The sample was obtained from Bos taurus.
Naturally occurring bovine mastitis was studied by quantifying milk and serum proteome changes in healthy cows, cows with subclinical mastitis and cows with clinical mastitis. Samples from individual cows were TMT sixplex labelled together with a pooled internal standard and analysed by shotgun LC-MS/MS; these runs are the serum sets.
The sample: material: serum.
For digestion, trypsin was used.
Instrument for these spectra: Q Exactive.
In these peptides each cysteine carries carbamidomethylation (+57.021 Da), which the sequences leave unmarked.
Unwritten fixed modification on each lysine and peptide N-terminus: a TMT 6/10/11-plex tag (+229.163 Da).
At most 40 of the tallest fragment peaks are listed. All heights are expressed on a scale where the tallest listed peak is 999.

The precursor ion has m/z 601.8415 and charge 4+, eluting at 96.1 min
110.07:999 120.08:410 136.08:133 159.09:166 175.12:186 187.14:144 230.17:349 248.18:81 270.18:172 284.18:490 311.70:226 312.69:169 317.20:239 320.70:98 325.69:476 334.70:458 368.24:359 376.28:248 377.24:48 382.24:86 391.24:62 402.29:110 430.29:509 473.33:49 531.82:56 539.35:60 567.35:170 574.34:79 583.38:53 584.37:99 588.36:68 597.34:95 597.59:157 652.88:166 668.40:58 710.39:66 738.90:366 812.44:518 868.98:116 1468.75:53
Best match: SLHTLFGDELCKVASLR
Assignment confidence: near certain
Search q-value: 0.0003
Protein match: Albumin (ALB, P02769)
Taxon: Bos taurus
Order not fixed by the main ion series: C11-L16
Peak identities:
* 110.07 = imm. H
* 120.08 = imm. F
* 175.12 = y1
* 230.17 = tag ion
* 284.18 = b3²⁺
* 317.20 = b1
* 325.69 = b4-H2O²⁺
* 334.70 = b4²⁺
* 382.24 = b5-H2O²⁺
* 391.24 = b5²⁺
* 402.29 = a2
* 430.29 = b2
* 531.82 = y7²⁺
* 539.35 = a3
* 567.35 = b3
* 588.36 = y8²⁺
* 597.34 = precursor-H2O⁴⁺
* 597.59 = precursor-NH3⁴⁺
* 652.88 = y9²⁺
* 668.40 = b4
* 710.39 = y10²⁺
* 738.90 = y11²⁺
* 812.44 = y12²⁺
* 868.98 = y13²⁺